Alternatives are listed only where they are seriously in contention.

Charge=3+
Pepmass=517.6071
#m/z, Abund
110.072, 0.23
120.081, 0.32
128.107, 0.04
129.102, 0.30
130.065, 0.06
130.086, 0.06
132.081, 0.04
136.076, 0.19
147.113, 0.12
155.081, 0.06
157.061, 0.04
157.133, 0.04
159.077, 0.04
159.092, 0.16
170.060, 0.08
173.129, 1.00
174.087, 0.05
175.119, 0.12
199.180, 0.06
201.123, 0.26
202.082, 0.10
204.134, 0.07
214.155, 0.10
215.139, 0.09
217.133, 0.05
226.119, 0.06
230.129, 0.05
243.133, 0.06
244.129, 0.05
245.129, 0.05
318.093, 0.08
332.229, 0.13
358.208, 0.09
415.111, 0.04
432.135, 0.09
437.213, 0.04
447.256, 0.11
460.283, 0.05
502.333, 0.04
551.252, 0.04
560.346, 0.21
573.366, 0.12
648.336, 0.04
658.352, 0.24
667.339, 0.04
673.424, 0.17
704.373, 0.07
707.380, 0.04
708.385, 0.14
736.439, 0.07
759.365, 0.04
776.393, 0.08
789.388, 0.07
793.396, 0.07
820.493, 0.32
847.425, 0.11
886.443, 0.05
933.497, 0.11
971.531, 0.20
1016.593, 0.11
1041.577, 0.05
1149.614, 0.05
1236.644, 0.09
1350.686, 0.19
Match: SLNSDDVFILDKGK [0.99]
Elemental formula: C68H111N17O24; Theoretical neutral mass: 1549.7988 Da; Precursor mass error: +0.4 ppm; Explained intensity: 53%; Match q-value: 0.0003; Residues the ladder does not order: S1-L2
Fragment annotation:
imm(F): 120.08
y1-H2O: 129.10
y1-NH3: 130.09
y1: 147.11
a2: 173.13
int NS-CO: 174.09
b2: 201.12
int NS: 202.08
y2: 204.13
int DK: 244.13
int SDD: 318.09
y3: 332.23
int NSDD: 432.14
y4: 447.26
y8^2+: 460.28
y5: 560.35
y12-NH3^2+: 667.34
y6: 673.42
y7: 820.49
y10: 1149.61
y11: 1236.64
y12: 1350.69

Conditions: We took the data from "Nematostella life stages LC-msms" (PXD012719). The sample is from Nematostella vectensis. The proteins underwent trypsin digestion. Spectrometer: Q Exactive. Fragments with a clear isotope pattern were recalculated as singly charged ions.